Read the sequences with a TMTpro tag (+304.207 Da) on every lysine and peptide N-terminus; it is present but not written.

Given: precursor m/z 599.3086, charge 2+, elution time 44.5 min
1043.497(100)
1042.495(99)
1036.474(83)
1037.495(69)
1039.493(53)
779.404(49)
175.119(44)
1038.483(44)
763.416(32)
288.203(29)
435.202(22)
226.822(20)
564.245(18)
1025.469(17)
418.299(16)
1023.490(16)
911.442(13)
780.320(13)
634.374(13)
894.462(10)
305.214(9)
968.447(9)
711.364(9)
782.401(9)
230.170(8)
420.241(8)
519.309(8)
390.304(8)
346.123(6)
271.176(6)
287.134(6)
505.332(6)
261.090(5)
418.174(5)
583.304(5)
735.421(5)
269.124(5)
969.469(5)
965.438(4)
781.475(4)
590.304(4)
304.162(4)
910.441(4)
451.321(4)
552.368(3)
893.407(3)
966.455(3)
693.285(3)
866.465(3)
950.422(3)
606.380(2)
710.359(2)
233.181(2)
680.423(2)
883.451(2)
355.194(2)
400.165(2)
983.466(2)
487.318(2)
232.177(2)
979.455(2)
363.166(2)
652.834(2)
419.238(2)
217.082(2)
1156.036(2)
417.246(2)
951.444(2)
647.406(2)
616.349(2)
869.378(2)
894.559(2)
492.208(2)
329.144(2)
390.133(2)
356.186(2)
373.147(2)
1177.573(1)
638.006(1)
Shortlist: {"ISEEMER": "near certain"}
Modified residues: only the fixed ones | Calculated mass: 1196.6032 Da | Bonds covered: 6 of 6 | Protein match: Phosphoglucosamine mutase (glmM, Q6MLS4) | Neutral mass: 1196.603 Da
Peak identities: [(175.119, "y1"), (763.416, "b4"), (435.202, "y3"), (564.245, "y4"), (418.299, "b1"), (1023.490, "b6"), (780.320, "y6"), (634.374, "b3"), (894.462, "b5"), (305.214, "whole tag"), (390.304, "a1"), (346.123, "int SEE"), (287.134, "y2-NH3"), (505.332, "b2"), (418.174, "y3-NH3"), (735.421, "a4"), (590.304, "precursor-H2O²⁺"), (304.162, "y2"), (693.285, "y5"), (866.465, "a5"), (606.380, "a3"), (487.318, "b2-H2O"), (390.133, "int EEM")]
Likely co-fragmented peptide: DYQAELR, charge 2, m/z 599.82; its peaks: y2 288.203, y3 417.246, b2 583.304, b3 711.364, y6 779.404, b4 782.401, b5 911.442

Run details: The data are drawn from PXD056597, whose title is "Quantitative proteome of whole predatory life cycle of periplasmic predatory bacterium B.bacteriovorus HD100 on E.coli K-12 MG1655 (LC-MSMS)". This one is from Bdellovibrio bacteriovorus HD100. Cell pellets boiled in SDS/DTT, SP3 cleanup, trypsin digestion, TMTpro 18-plex labelling with pooled reference, high-pH reversed-phase prefractionation into 9 pools, nano-LC C18 DDA on Orbitrap with HCD. Digested with trypsin. These spectra were measured on Orbitrap Fusion Lumos.